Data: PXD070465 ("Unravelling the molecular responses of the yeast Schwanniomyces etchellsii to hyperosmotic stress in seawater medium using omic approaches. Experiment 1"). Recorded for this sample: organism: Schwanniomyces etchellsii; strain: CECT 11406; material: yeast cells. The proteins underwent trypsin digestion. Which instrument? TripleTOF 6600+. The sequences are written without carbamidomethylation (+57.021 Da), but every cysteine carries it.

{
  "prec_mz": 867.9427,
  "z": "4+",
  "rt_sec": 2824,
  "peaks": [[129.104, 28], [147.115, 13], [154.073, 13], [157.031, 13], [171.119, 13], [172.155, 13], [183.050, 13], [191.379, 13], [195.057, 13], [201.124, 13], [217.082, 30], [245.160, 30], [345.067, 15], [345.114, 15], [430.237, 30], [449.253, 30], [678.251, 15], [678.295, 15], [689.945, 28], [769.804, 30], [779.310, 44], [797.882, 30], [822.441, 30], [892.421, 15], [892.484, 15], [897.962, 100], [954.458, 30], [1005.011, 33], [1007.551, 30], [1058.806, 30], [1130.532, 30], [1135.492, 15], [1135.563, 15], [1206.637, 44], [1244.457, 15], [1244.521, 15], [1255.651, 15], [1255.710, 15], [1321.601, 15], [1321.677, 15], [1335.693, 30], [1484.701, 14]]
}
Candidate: IQSEFDDGKDLLVTIISAMGEEAAISYKEAPK
Conf.: very likely, 90%
Precursor error: +1.0 ppm
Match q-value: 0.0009
Observed mass: 3467.742 Da
Order not shown by the fragments: I1-D10, L11-V13, T14-I15, I16-S17, A18-G20, E22-I25, S26-P31
Fragment ions: y1 (147.115), y7 (822.441), y11 (1206.637), y12 (1335.693), y15++ (797.882), y17++ (897.962), y19++ (1005.011), b10 (1135.492), y1-H2O (129.104)